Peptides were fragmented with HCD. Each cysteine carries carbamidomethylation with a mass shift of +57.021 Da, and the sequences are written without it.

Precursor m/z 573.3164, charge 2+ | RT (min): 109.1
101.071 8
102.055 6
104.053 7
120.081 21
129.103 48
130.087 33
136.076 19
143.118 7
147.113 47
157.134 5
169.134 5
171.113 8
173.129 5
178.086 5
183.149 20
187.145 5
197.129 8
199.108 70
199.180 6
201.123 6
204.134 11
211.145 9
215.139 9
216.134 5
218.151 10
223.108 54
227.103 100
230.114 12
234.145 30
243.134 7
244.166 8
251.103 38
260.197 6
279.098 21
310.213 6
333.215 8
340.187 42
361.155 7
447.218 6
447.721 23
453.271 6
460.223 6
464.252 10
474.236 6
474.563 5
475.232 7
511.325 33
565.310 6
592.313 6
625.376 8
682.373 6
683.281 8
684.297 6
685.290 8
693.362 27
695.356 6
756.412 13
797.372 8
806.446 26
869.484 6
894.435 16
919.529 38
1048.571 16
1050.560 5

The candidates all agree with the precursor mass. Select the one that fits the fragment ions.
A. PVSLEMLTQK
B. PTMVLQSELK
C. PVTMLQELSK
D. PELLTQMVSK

Option: D; peptide: PELLTQMVSK. Match counts for b and y ions: 3 for A, 4 for B, 4 for C and 13 for D.

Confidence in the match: 99%
Ions assigned:
b2 227.103
a2 199.108
y1-H2O 129.103
y1 147.113
b3 340.187
y8 919.529
y1-NH3 130.087
y2 234.145
y6 693.362
y7 806.446
y9 1048.571
int TQ 230.114
y4 464.252
int LT 215.139
y3 333.215
int LT-H2O 197.129
imm Q 101.071
int TQM 361.155
int EL 243.134
imm M 104.053
int TQMV 460.223
b6 682.373
imm E 102.055
b4 453.271
y5 592.313
int LTQM 474.236
int LT-CO 187.145
y2-H2O 216.134